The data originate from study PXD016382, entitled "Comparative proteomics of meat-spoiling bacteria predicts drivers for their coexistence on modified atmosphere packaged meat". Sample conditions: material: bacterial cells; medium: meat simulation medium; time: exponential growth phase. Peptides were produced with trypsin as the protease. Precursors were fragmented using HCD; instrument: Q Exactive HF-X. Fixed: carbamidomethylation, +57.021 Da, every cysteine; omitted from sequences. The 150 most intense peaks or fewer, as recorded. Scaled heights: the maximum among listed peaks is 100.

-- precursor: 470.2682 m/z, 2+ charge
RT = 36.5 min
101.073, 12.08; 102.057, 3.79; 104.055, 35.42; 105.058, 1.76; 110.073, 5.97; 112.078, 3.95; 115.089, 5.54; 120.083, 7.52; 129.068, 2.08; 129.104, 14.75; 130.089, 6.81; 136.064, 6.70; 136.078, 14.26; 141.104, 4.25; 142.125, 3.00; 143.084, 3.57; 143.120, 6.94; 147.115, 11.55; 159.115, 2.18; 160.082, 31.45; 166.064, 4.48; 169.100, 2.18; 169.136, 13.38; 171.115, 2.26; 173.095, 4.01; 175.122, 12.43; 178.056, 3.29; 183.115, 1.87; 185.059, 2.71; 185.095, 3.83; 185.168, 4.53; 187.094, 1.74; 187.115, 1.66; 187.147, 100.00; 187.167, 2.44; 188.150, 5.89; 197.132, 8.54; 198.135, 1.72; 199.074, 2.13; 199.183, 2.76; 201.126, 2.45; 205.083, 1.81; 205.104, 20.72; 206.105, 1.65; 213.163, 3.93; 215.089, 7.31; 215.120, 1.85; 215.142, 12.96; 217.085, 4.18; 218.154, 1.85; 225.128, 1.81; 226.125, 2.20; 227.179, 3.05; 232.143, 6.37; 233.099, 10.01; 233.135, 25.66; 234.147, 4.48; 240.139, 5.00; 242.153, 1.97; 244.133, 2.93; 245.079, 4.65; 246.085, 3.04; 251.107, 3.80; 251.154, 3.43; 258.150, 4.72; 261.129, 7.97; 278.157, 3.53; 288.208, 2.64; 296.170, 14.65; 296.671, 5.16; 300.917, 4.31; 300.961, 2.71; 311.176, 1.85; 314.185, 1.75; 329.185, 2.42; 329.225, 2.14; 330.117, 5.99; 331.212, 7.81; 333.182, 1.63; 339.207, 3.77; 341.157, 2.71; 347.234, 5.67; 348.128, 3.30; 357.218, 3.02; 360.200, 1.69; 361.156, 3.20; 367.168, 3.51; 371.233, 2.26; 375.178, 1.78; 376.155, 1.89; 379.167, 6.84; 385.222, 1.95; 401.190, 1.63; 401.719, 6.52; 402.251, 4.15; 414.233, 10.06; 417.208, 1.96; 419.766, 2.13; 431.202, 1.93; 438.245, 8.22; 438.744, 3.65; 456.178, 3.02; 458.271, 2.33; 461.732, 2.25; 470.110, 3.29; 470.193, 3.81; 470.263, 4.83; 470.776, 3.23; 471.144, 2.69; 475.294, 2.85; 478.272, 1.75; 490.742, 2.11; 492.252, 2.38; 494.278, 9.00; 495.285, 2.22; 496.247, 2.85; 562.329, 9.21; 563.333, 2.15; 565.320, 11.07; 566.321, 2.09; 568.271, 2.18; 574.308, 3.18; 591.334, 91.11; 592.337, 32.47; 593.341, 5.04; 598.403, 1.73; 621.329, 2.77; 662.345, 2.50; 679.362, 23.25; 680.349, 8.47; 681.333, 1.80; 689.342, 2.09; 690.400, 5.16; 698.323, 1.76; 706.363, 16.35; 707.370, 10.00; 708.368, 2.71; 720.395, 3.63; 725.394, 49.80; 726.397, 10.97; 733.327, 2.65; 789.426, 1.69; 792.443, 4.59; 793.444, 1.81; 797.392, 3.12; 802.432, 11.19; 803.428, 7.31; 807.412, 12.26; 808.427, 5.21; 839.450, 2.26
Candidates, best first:
1) TLYSLTNK, probability 99%
Elemental formula: C42H70N10O14
Calculated mass: 938.5073 Da
Explained intensity: 25%
Bond coverage: 4 of 7
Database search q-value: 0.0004
From protein: Aldose 1-epimerase (CKN69_06425, A0A7Z8D099)
Species: Carnobacterium divergens
Residues the ladder does not order: T1-L2, L5-N7
Interpreted peaks: 187.147 = a2, 725.394 = y6, 129.104 = y1-18, 136.078 = Imm-Y, 215.142 = b2, 147.115 = y1, 726.397 = y6 iso1, 562.329 = y5, 197.132 = b2-18, 130.089 = y1-17, 188.150 = a2 iso1, 244.133 = y2-17, 475.294 = y4, 329.185 = int. LTN, 458.271 = y4-17, 563.333 = y5 iso1, 311.176 = int. LTN-18, 198.135 = b2-18 iso1, 360.200 = b3-18
Probably co-isolated: M[Oxidation]LNYNIR, 2+, precursor 470.25. Ions: 175.122 = y1, 261.129 = b2, 288.208 = y2, 375.178 = b3, 402.251 = y3, 565.320 = y4, 679.362 = y5, 792.443 = y6